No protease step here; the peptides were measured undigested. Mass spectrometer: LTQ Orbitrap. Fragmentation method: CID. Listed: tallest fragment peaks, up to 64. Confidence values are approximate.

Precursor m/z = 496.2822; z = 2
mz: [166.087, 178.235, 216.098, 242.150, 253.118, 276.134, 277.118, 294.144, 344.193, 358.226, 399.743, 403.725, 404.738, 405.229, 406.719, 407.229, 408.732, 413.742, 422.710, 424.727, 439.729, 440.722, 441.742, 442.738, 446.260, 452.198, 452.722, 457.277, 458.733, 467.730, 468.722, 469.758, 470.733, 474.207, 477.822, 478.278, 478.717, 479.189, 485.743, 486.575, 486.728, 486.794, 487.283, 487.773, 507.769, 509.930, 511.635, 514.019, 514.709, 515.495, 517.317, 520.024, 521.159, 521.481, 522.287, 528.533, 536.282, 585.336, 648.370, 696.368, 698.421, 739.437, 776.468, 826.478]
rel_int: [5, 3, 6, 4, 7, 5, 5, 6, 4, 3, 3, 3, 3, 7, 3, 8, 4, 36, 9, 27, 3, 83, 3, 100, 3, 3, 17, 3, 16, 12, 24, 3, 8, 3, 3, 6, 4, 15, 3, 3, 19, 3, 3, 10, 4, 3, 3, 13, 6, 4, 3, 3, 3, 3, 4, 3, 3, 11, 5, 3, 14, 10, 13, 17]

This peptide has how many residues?
It has 8 residues.

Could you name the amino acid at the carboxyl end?
Phenylalanine, F.

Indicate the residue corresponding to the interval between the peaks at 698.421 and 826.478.
The separation is 128.057, consistent with glutamine (Q) at residue mass 128.059.

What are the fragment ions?
166.087 y1+ | 216.098 b2+ | 276.134 y2-H2O+ | 277.118 y2-NH3+ | 294.144 y2+ | 344.193 b3+ | 404.738 b7-H2O++ | 405.229 b7-NH3++ | 407.229 y3+ | 413.742 b7++ | 457.277 b4+ | 487.773 precursor-NH3++ | 585.336 b5+ | 648.370 y5+ | 698.421 b6+ | 776.468 y6+ | 826.478 b7+

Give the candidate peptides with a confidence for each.
SQKLQIQF
How sure: very strong, 99%

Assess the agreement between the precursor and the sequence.
The calculated m/z equals 496.2822; accordingly, the error equals 0.0 ppm.